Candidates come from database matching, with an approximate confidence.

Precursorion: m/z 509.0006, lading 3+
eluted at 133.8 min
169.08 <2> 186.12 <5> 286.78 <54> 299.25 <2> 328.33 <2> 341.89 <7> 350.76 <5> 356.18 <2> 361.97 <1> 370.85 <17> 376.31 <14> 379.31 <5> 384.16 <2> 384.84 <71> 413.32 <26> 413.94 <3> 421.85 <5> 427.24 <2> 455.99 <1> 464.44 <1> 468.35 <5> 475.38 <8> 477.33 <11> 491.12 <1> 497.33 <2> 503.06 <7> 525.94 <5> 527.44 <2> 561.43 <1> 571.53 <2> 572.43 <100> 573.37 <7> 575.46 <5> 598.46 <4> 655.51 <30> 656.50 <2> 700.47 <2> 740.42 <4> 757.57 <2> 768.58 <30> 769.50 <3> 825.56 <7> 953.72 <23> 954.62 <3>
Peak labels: y3++ = 286.78, b5++ = 328.33, y4++ = 350.76, y5-NH3++ = 370.85, y1+ = 376.31, y5++ = 379.31, b6++ = 384.84, b7++ = 413.32, b8-H2O++ = 468.35, y2+ = 475.38, b8++ = 477.33, prec-H2O+++ = 503.06, b9++ = 525.94, b3+ = 527.44, y3+ = 572.43, y3+ iso1 = 573.37, b10++ = 575.46, b4+ = 598.46, b5+ = 655.51, b5+ iso1 = 656.50, y4+ = 700.47, y5+ = 757.57, b6+ = 768.58, b6+ iso1 = 769.50, b7+ = 825.56, b8+ = 953.72, b8+ iso1 = 954.62
Candidate peptides:
  [+229.1629]-LALAGIGQPVK[+229.1629] (very strong)
PTMs: a TMT 6/10/11-plex tag on the N-terminus and a TMT 6/10/11-plex tag on K11 | Chemical formula: C65[13C]8H127N15[15N]2O17 | Calculated monoisotopic mass: 1523.9805 Da | Precursor mass error: -0.3 ppm | Backbone bonds with an ion: 8 of 10

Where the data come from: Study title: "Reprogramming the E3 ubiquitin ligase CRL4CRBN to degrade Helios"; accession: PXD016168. Material from Homo sapiens was analysed. Experimental condition: run type: fraction series; strain: Jurkat; material: cells; health: T-cell acute lymphoblastic leukemia cell line; time: 4 hours; tmt channels: vehicle (DMSO) x3, ALV1 1 µM, ALV2 1 µM; fraction: 16. Proteins were cut into peptides with trypsin. Spectra from Orbitrap Fusion Lumos, fragmentation method CID. Fragment m/z values are accurate only to about 0.5.